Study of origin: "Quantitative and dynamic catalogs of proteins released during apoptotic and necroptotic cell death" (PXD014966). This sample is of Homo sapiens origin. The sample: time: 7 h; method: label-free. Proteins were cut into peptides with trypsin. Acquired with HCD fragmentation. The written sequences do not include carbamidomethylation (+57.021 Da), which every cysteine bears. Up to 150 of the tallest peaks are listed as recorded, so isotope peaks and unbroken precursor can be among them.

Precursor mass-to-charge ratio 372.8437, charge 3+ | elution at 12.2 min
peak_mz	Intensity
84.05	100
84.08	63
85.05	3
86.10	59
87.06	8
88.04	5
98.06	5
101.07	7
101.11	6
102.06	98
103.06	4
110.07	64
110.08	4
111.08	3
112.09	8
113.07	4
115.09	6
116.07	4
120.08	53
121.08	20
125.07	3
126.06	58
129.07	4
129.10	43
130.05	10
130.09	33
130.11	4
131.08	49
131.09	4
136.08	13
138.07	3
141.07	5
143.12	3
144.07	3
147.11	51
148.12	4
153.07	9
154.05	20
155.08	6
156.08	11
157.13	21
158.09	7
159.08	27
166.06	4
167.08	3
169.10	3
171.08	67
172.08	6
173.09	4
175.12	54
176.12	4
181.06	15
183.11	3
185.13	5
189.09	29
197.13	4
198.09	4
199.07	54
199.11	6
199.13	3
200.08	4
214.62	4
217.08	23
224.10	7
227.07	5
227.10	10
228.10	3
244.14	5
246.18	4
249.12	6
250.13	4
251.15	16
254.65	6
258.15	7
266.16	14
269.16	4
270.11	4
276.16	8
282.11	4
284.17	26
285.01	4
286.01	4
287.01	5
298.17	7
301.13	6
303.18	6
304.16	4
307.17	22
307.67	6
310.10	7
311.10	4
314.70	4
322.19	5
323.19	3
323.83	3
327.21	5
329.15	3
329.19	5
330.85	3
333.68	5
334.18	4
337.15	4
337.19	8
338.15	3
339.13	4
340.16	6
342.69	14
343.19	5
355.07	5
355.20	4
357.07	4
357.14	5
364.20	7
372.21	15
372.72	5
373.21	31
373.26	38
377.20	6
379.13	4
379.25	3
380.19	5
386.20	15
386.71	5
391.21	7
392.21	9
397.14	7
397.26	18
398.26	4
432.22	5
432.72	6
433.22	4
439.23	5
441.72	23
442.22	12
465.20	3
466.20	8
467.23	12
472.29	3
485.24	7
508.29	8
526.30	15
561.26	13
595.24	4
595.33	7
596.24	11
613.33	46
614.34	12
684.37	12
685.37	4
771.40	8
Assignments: y1 +K (147.11), y2 +H (284.17), y3 +L (397.26), y3(2+) (199.13), y4 +E (526.30), y5 +S (613.33), y5(2+) (307.17), y6 +A (684.37), y6(2+) (342.69), y7 +S (771.40), y7(2+) (386.20), b2 +ES (217.08), y1-H2O (129.10), y1-NH3 (130.09), y2-H2O (266.16), y3-H2O (379.25), y4-H2O (508.29), y4-H2O(2+) (254.65), y5-H2O (595.33), y5-H2O(2+) (298.17), y6-H2O(2+) (333.68), y7-H2O(2+) (377.20), y8-H2O(2+) (441.72), y9-H2O(2+) (485.24), b2-H2O (199.07), a1 (102.06), a2 (189.09), internal ELH (380.19), immonium E-H2O (84.05), immonium K-NH3 (84.08), immonium L/I (86.10), immonium K (101.11), immonium H (110.07), immonium E-H2O M+1 (85.05), a1 M+1 (103.06), immonium H M+1 (111.08), y1-H2O M+1 (130.11), y1 M+1 (148.12), b2-H2O M+1 (200.08), y5(2+) M+1 (307.67), y6-H2O(2+) M+1 (334.18), y6(2+) M+1 (343.19), y7(2+) M+1 (386.71), y3 M+1 (398.26), y8-H2O(2+) M+1 (442.22), y5 M+1 (614.34), y6 M+1 (685.37)
First choice: ESESASELHK (prob. 99%)
Calculated mass: 1115.5095 Da
Error: -0.2 ppm
Observed mass: 1115.509 Da